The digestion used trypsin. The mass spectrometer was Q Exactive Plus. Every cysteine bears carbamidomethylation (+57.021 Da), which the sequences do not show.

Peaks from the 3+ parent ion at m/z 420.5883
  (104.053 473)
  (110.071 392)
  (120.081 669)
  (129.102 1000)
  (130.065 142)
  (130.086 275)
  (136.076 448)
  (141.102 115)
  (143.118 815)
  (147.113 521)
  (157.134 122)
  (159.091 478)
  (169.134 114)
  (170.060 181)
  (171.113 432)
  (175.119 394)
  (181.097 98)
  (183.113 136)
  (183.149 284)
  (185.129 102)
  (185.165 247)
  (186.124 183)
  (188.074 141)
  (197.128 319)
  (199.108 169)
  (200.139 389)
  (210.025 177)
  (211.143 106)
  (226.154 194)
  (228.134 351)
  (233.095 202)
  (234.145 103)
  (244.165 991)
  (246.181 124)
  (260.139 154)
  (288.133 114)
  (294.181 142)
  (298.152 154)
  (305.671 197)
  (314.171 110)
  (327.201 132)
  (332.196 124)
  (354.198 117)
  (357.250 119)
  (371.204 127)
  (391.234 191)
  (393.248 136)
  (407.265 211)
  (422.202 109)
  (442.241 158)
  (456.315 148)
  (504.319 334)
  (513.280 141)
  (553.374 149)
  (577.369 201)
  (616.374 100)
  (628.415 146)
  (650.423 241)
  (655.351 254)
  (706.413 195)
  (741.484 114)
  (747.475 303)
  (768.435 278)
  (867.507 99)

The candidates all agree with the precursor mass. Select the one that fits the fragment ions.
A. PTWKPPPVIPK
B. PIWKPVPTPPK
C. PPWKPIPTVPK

A
The number of matched b and y ions is 11 for A, 4 for B and 2 for C.

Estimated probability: 0.99
Labelled peaks:
129.102	y1-H2O
130.086	y1-NH3
147.113	y1
159.091	imm. W
171.113	a2
181.097	b2-H2O
199.108	b2
226.154	y2-H2O
244.165	y2
294.181	internal PPV
305.671	b5^2
354.198	b6^2
357.250	y3
391.234	internal PPPV
407.265	internal PPVI
456.315	y4
504.319	internal PPPVI
513.280	b4
553.374	y5
650.423	y6
747.475	y7